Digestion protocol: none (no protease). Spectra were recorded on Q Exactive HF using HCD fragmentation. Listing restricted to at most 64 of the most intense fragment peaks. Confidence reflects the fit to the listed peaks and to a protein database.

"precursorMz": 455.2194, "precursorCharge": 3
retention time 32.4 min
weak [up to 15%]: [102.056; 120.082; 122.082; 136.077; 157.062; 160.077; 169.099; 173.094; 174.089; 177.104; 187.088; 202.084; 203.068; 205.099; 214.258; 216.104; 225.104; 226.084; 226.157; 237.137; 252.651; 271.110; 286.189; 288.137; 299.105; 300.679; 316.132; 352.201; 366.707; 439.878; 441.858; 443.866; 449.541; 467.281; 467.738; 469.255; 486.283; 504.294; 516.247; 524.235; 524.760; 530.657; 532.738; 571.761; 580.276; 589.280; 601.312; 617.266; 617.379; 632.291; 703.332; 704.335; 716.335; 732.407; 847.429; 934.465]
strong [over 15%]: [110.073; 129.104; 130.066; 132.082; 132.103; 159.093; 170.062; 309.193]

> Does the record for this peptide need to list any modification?
None.

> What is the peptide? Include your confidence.
WENSDDSRNKL, secure

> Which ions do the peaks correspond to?
y(1) (132.103); y(5) (617.379); y(5)++ (309.193); y(6) (732.407); y(6)++ (366.707); y(7) (847.429); y(8) (934.465); y(8)++ (467.738); y(9)++ (524.760); y(10)++ (589.280); b(2) (316.132); y(5)-NH3++ (300.679); y(9)-NH3++ (516.247); y(10)-H2O++ (580.276); a(2) (288.137); parent-NH3+++ (449.541); int SRNK (486.283); immonium E (102.056); immonium W (159.093)

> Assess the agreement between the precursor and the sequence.
+14.6 ppm, based on a calculated m/z of 455.2127.

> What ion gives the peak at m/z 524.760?
m/z 524.760 is identified as y(9)++, representing the last 9 residues (NSDDSRNKL), charge 2+.